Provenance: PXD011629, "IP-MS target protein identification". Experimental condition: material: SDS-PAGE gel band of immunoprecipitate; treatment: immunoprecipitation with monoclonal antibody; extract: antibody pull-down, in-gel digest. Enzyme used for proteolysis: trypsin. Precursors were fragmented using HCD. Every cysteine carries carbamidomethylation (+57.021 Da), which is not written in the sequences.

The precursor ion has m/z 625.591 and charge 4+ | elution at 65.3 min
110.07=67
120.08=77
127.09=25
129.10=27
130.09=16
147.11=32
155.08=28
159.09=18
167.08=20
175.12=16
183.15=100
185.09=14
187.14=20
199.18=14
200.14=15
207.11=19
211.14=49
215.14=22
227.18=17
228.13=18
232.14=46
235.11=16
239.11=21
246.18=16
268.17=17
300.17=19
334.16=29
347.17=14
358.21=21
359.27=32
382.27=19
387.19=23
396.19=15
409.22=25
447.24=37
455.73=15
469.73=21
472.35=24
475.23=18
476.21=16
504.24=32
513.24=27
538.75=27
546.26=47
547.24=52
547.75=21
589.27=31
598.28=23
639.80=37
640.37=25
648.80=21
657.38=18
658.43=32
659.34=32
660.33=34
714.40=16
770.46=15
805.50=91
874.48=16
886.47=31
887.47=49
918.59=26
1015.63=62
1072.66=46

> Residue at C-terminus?
K = lysine.

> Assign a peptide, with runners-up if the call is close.
HTGIHGSTFSSTTLGPIFWLLVK
Probability correct: 99%

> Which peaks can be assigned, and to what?
183.15 PI-CO internal | 805.50 y(6) | 120.08 immonium F | 110.07 immonium H | 1015.63 y(8) | 211.14 PI internal | 1072.66 y(9) | 447.24 IFW internal | 147.11 y(1) | 504.24 b(10)-H2O++ | 359.27 y(3) | 658.43 y(5) | 334.16 FW internal | 155.08 GP internal | 129.10 y(1)-H2O | 513.24 b(10)++ | 918.59 y(7) | 409.22 b(4) | 127.09 GP-CO internal | 472.35 y(4) | 598.28 b(12)-H2O++ | 387.19 b(8)-H2O++ | 215.14 TL internal | 239.11 b(2) | 358.21 PIF internal | 648.80 b(13)-H2O++ | 469.73 b(9)++ | 547.75 b(11)-H2O++ | 187.14 TL-CO internal | 300.17 WL internal | 159.09 immonium W | 657.38 PIFWL internal | 227.18 LL internal | 268.17 LGP internal | 246.18 y(2) | 130.09 y(1)-NH3 | 770.46 PIFWLL internal | 396.19 b(8)++ | 199.18 LL-CO internal
Likely interfering peptide: FSPLTTNLINLLAENGR [z=3] - 175.12 y(1) | 232.14 y(2) | 235.11 b(2) | 475.23 y(4) | 546.26 y(5) | 659.34 y(6) | 886.47 y(8)